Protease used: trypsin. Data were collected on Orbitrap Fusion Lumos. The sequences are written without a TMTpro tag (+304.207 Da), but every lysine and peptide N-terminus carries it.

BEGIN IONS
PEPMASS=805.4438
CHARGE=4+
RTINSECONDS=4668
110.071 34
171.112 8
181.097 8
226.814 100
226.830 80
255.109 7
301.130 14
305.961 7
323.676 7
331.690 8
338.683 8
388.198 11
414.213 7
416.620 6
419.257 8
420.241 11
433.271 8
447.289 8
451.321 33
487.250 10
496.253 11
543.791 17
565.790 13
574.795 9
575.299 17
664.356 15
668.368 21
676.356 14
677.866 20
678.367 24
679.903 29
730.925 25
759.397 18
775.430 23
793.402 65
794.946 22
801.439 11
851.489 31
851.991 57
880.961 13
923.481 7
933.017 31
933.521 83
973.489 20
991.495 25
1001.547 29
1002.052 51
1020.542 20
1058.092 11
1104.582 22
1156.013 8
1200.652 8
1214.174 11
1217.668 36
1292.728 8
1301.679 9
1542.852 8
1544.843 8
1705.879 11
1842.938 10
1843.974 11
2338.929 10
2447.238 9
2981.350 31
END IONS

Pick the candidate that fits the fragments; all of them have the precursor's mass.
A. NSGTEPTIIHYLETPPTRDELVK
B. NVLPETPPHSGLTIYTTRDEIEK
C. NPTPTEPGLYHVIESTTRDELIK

A, i.e. NSGTEPTIIHYLETPPTRDELVK.

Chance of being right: 99%
Fragment annotation: 793.40 (b5), 851.99 (y12++ 13C), 1002.05 (y14++ 13C), 1217.67 (b9), 110.07 (immonium H), 451.32 (y1), 933.02 (y13++), 851.49 (y12++), 679.90 (y9++), 1001.55 (y14++), 991.50 (b7), 678.37 (b10++ 13C), 1104.58 (b8), 794.95 (y11++), 973.49 (b7-H2O), 677.87 (b10++), 759.40 (b11++), 664.36 (b4), 1058.09 (y15++), 1842.94 (b14-H2O), 419.26 (b1), 1200.65 (b9-NH3), 414.21 (internal-IHY), 923.48 (b22+++)